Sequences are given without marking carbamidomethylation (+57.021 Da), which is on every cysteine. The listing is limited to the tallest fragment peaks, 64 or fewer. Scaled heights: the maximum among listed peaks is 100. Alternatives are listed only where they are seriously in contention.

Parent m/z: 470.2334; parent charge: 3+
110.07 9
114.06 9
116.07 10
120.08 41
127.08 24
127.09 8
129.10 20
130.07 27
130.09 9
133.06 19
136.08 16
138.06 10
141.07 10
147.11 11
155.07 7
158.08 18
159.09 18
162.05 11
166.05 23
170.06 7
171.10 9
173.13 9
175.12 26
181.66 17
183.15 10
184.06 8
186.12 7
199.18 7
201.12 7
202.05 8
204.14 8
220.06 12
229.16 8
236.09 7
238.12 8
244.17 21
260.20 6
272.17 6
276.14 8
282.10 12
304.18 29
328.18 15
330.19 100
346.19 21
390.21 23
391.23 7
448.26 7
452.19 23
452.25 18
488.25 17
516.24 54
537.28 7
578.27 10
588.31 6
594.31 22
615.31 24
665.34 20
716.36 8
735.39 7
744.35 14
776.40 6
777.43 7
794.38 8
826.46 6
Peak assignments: imm(F) at 120.08, y1-H2O at 129.10, y1-NH3 at 130.09, y1 at 147.11, imm(W) at 159.09, y2-H2O at 186.12, y2 at 204.14, internal-AGF at 276.14, y3 at 390.21, a4 at 488.25, b4 at 516.24, y4 at 537.28, y5 at 594.31, b5 at 615.31, y6 at 665.34, a6 at 716.36, b6 at 744.35, y7 at 794.38
Best candidate: TREEVEAGFWGK (prob. 99%)
Mods: none; Molecular formula: C63H93N17O20; Calculated monoisotopic mass: 1407.6783 Da; Mass error: +0.1 ppm; Bond coverage: 8 of 11; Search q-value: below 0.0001; Organism: Mycobacterium tuberculosis; Neutral mass: 1407.678 Da; Order taken from the database: T1-E4

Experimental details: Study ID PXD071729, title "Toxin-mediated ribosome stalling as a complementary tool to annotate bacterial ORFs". Source species: Mycobacterium tuberculosis H37Rv. Digestion of the proteins employed trypsin. Instrument of acquisition: Orbitrap Eclipse.